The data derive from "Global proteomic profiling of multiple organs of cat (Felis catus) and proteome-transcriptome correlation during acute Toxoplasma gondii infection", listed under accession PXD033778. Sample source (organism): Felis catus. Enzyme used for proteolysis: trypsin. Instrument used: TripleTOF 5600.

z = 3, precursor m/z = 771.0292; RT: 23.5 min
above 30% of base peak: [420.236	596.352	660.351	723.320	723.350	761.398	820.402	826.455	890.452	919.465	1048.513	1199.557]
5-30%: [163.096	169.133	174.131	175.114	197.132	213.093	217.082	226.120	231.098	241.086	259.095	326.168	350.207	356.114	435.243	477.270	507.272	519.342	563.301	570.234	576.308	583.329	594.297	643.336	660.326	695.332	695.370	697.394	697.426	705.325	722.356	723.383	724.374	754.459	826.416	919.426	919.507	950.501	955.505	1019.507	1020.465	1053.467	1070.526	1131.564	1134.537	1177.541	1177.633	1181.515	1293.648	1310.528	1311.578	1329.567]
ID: [iTRAQ8plex]-DSSEPVEEDEETPQLM[Oxidation]R 99%
Modifications: an iTRAQ 8-plex tag on the N-terminus and oxidation on M16 | Theoretical neutral mass: 2310.0476 Da | Precursor mass error: +7.9 ppm | Explained intensity: 41% | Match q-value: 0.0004 | Protein match: Ras association domain family member 4 (RASSF4, A0ABI7WXZ0) | Precursor neutral mass: 2310.066 Da | Order not shown by the fragments: D9-E10, L15-R17
Fragment annotation: 596.352 (y5-64), 723.350 (b4), 761.398 (y6), 660.351 (y5), 890.452 (y7), 420.236 (b1), 1048.513 (b7), 919.465 (b6), 1199.557 (y10-64), 820.402 (b5), 594.297 (b3), 507.272 (b2), 705.325 (b4-18), 563.301 (y4), 435.243 (y3), 1177.541 (b8), 643.336 (y5-17)